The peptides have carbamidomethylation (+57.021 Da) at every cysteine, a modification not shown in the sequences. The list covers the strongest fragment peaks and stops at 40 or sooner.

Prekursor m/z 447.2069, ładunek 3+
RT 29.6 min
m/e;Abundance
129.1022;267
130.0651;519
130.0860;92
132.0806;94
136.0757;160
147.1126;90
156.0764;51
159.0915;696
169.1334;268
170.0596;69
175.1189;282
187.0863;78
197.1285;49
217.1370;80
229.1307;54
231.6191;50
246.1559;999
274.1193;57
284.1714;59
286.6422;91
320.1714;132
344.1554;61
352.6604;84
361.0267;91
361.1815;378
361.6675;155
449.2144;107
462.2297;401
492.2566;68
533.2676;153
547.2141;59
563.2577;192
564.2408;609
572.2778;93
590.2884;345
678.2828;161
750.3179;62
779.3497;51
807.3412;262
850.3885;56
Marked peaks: 175.1189 y(1) +R, 246.1559 y(2) +A, 361.1815 y(3) +N(deam), 462.2297 y(4) +T, 231.6191 y(4)^2, 533.2676 y(5) +A, 590.2884 y(6) +G, 320.1714 b(2) +RY, 449.2144 b(3) +Q(deam), 564.2408 b(4) +D, 750.3179 b(5) +W, 807.3412 b(6) +G, 229.1307 y(2)-17, 344.1554 y(3)-17, 572.2778 y(6)-18, 286.6422 y(6)-18^2, 547.2141 b(4)-17, 779.3497 a(6), 136.0757 Imm-Y, 159.0915 Imm-W
Candidate: RYQ(deam)DWGATN(deam)AR
Assignment confidence: near certain, 99%
Theoretical neutral mass: 1338.5953 Da
Precursor error: +2.7 ppm
Share of listed intensity explained: 66%
Backbone bonds with an ion: 9 of 10
From protein: Gamma-crystallin D (CRYGD, P07320)
Residues: 153-163
Species: Homo sapiens
Precursor neutral mass: 1338.599 Da

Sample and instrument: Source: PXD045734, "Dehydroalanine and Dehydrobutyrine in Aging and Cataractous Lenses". Organism(s): Homo sapiens. Recorded for this sample: material: lens fiber cells; extract: urea-insoluble fraction; lens region: inner nucleus. Cleaved with trypsin. Instrument and fragmentation method: Q Exactive, HCD.